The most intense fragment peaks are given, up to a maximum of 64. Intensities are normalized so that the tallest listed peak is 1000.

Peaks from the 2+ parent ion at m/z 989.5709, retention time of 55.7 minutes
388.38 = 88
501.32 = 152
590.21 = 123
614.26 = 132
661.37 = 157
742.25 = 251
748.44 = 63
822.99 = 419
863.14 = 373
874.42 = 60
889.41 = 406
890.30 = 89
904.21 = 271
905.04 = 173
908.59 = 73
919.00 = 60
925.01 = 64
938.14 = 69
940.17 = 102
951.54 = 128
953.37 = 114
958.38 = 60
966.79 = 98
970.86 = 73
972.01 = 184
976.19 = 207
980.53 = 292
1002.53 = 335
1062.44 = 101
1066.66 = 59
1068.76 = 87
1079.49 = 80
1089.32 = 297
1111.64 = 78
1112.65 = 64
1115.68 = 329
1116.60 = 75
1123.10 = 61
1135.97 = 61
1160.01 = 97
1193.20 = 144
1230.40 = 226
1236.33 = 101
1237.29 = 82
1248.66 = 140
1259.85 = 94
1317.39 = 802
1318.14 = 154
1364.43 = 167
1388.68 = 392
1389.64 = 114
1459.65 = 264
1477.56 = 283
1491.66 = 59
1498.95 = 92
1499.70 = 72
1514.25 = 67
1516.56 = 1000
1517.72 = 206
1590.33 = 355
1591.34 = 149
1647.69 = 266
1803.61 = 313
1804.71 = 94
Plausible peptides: {"VAYKGAASDIIFQLLGGVR": "confident"}
Modified residues: none; Molecular formula: C91H148N24O25; Mass error: +11.4 ppm; Matched intensity: 71%; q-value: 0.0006; Protein's organism: Trichococcus patagoniensis; Neutral mass: 1977.127 Da; Residues the ladder does not order: L15-G16, G17-V18
Explained peaks: 590.21: b6, 614.26: y6, 661.37: b7, 742.25: y7, 822.99: y16^2+, 863.14: b9, 889.41: y8, 890.30: y8 isotope, 904.21: y17^2+, 940.17: y18^2+, 958.38: b10-H2O, 976.19: b10, 980.53: parent-H2O^2+, 1002.53: y9, 1089.32: b11, 1115.68: y10, 1116.60: y10 isotope, 1230.40: y11, 1236.33: b12, 1237.29: b12 isotope, 1317.39: y12, 1364.43: b13, 1388.68: y13, 1389.64: y13 isotope, 1459.65: y14, 1477.56: b14, 1516.56: y15, 1517.72: y15 isotope, 1647.69: b16, 1803.61: b18, 1804.71: b18 isotope

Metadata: The specimen is from Trichococcus patagoniensis. Recorded for this sample: strain: DSM 18806T; material: cells; treatment: growth at 0 °C; extract: French press lysate, in-gel tryptic digest; fraction: gel slice c. The digest was prepared with trypsin. For these measurements the instrument was LTQ Orbitrap and fragmentation was done by CID. Fragments were measured at unit resolution, so match them within 0.5 m/z.